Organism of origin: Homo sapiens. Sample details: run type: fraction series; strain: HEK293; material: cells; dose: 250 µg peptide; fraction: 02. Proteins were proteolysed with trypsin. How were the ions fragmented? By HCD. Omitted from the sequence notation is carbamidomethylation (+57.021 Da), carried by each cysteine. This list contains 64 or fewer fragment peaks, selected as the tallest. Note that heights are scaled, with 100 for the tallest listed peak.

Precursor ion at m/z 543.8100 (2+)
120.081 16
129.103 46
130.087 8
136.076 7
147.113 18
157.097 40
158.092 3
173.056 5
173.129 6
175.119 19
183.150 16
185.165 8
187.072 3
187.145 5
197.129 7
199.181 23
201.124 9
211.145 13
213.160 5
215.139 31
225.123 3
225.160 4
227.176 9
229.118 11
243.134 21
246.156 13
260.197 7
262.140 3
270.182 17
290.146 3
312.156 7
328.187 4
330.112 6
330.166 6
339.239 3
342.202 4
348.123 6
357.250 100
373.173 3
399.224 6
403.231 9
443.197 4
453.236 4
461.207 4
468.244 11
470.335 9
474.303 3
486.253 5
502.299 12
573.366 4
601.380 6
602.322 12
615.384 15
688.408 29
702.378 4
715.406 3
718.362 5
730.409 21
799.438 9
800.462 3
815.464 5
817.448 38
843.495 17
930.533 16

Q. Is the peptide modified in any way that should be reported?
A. The answer is yes: carbamylation on the N-terminus.

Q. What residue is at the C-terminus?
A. Lysine (K).

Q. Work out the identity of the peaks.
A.
147.113: y1
260.197: y2
357.250: y3
470.335: y4
601.380: y5
688.408: y6
817.448: y7
930.533: y8
157.097: b1
270.182: b2
399.224: b3
486.253: b4
130.087: y1-17
339.239: y3-18
799.438: y7-18
468.244: b4-18
129.103: a1
183.150: int IP-28
211.145: int IP
215.139: int LE-28
225.123: int LE-18
243.134: int LE
312.156: int LES-18
330.112: int ESM-18
330.166: int LES
348.123: int ESM
461.207: int LESM

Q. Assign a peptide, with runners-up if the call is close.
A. [+43.0058]-LLESMIPIK, probability 0.90

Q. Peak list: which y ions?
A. y1, y2, y3, y4, y5, y6, y7 and y8.

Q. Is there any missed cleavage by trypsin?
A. No missed cleavages.